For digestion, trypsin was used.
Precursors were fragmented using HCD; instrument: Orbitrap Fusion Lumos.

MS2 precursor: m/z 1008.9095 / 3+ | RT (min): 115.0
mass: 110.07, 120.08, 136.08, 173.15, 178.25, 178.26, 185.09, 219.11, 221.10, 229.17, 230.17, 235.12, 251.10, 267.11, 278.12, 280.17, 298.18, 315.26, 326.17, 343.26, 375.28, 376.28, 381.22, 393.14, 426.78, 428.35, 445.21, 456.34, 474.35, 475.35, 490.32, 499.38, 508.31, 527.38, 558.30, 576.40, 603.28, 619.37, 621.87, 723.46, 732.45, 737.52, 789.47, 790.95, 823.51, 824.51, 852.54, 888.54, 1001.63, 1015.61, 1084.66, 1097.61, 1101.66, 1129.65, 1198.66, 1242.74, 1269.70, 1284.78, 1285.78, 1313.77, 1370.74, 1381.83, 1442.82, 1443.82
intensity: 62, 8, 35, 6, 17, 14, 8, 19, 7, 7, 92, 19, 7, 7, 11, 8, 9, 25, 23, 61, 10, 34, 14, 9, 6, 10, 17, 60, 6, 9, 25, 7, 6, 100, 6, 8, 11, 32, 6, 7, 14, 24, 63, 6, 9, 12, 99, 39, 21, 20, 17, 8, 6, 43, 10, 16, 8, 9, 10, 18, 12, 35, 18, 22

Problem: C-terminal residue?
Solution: Lysine (K).

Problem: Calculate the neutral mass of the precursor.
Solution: Using (m/z − 1.00728) × 3, the mass is 3023.707 Da.

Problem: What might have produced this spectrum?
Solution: (+229.16)-LIAPIDYNLAEHPSLM(+15.99)IVGIENK(+229.16)
Est. probability: 0.99
Also possible: none

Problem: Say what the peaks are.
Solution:
110.07	imm. H
136.08	imm. Y
185.09	int. PS
230.17	tag ion
235.12	int. HP
267.11	int. EH
278.12	int. YN
280.17	int. PSL-H2O
298.18	int. PSL
315.26	a1
326.17	int. PID
343.26	b1
376.28	y1
393.14	int. DYN
428.35	a2
445.21	int. PSLM(+15.99)
456.34	b2
490.32	y2
499.38	a3
527.38	b3
558.30	int. PSLM(+15.99)I
603.28	int. PIDYN
619.37	y3
732.45	y4
737.52	b5
789.47	y5
852.54	b6
888.54	y6
1001.63	y7
1015.61	b7
1084.66	y8-CH4SO
1101.66	a8
1129.65	b8
1242.74	b9
1284.78	y10-CH4SO
1285.78	a10
1313.77	b10
1381.83	y11-CH4SO
1442.82	b11
1443.82	b11 iso1

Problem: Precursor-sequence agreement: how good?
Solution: Theoretical m/z = 1008.8997, thus error = +9.8 ppm.

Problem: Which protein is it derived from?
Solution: Metal dependent phosphohydrolase (Dhaf_3336, B8G2K4), residues 334 to 356.

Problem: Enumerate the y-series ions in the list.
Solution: y1, y2, y3, y4, y5, y6 and y7.

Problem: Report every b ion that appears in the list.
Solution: b1, b2, b3, b5, b6, b7, b8, b9, b10 and b11.